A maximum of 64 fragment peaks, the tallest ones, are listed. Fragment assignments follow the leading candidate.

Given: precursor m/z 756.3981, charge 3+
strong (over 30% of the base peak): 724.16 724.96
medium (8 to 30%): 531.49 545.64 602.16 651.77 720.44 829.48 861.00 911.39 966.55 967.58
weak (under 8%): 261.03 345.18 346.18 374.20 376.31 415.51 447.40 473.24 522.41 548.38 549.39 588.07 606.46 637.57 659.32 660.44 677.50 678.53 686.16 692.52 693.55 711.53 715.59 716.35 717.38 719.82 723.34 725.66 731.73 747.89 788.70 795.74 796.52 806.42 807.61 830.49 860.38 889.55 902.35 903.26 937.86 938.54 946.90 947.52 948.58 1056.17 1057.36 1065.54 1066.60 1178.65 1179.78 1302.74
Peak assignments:
376.31 → y1 +K[+229.1629]
447.40 → y2 +A
548.38 → y3 +T
677.50 → y4 +E
806.42 → y5 +E
966.55 → y6 +C[+57.0215]
1065.54 → y7 +V
1178.65 → y8 +L
719.82 → y10²⁺ +PY
692.52 → b4
829.48 → b5 +H
545.64 → b7²⁺ +PY
602.16 → b8²⁺ +L
651.77 → b9²⁺ +V
911.39 → b13²⁺
531.49 → y3-NH3
678.53 → y4 isotope
807.61 → y5 isotope
967.58 → y6 isotope
1066.60 → y7 isotope
Peptide candidates:
  [+229.1629]-FLSDHPYLVC[+57.0215]EETAK[+229.1629]	0.99
Molecular formula: C97[13C]8H161N21[15N]2O30S
Calculated mass: 2266.1710 Da
Cleavages seen: 10 of 14
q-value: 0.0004
Protein's organism: Homo sapiens
Measured neutral mass: 2266.172 Da
Order not shown by the fragments: F1-D4, P6-Y7

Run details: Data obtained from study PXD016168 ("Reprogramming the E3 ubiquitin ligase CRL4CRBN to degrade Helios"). This one is from Homo sapiens. Sample conditions: run type: fraction series; strain: Jurkat; material: cells; health: T-cell acute lymphoblastic leukemia cell line; time: 4 hours; tmt channels: vehicle (DMSO) x3, ALV1 1 µM, ALV2 1 µM; fraction: 22. Cleavage enzyme: trypsin. Instrument and fragmentation method: Orbitrap Fusion Lumos, CID. Fragment masses are of low resolution, good to about 0.5 m/z.